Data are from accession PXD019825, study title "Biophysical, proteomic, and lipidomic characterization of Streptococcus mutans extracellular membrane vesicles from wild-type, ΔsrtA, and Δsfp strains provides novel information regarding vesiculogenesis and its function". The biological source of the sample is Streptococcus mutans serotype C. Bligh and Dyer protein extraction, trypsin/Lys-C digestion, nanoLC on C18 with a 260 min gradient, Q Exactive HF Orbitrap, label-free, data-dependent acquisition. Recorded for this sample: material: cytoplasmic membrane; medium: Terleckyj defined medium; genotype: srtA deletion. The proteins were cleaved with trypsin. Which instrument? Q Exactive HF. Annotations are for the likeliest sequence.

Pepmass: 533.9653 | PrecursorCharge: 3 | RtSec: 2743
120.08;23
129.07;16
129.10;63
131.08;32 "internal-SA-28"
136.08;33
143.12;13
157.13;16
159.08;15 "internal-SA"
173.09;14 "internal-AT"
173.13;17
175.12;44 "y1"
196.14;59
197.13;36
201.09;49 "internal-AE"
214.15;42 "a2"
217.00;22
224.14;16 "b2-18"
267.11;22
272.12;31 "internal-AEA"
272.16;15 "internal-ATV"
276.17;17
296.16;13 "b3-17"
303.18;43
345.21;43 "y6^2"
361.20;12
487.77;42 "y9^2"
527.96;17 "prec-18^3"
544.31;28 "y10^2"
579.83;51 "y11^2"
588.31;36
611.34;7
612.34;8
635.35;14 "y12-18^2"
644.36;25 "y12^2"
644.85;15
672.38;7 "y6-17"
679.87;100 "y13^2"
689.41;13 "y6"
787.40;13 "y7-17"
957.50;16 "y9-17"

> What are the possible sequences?
1) QIAEAIGIDSATVRR [99%]